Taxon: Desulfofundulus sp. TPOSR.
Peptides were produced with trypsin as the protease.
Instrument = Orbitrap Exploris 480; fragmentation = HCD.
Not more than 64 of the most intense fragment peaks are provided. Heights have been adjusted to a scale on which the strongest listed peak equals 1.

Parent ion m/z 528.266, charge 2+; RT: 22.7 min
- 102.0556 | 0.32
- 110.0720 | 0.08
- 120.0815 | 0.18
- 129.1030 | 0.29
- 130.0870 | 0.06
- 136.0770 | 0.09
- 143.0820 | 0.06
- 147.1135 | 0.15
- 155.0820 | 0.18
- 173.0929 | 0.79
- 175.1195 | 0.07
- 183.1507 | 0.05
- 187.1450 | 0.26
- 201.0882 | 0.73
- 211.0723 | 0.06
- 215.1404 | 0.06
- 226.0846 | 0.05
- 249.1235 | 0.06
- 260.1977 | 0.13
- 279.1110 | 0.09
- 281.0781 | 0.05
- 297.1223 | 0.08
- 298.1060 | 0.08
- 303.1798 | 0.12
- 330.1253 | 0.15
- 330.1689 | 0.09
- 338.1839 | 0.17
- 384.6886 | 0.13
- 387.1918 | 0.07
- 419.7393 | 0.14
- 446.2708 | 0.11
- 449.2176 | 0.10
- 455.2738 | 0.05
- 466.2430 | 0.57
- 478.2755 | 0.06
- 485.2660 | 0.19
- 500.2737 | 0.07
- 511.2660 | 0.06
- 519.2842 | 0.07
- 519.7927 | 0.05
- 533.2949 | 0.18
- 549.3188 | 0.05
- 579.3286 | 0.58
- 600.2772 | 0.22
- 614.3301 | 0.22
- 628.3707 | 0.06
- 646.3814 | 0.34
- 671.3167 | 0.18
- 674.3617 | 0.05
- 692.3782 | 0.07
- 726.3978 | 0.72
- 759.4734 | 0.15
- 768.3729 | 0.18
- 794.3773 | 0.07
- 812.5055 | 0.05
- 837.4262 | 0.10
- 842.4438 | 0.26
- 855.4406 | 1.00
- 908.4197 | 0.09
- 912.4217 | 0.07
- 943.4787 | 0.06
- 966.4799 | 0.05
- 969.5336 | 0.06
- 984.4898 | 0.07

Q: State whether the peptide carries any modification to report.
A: No, none to report.

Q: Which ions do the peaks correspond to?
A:
mz,ion
102.0556,E immonium
120.0815,F immonium
136.0770,Y immonium
173.0929,a2
201.0882,b2
338.1839,y2
449.2176,y3-NH3
466.2430,y3
579.3286,y4
726.3978,y5
837.4262,y6-H2O
855.4406,y6
966.4799,y7-H2O
984.4898,y7

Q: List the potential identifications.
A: AEEFIQRY
Assignment confidence: 0.99

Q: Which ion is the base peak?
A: For m/z 855.4406, the assignment is y6: the last 6 residues (EFIQRY), charge 1+.

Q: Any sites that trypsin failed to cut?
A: Count: 1. Location: after R7.

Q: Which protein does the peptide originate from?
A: HAD-IA family hydrolase (GFC01_11835, A0A6N7IU06, Desulfofundulus thermobenzoicus), residues 61 to 68; it is shared, with other genes numbering 1.

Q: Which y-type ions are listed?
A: y2, y3, y4, y5, y6 and y7.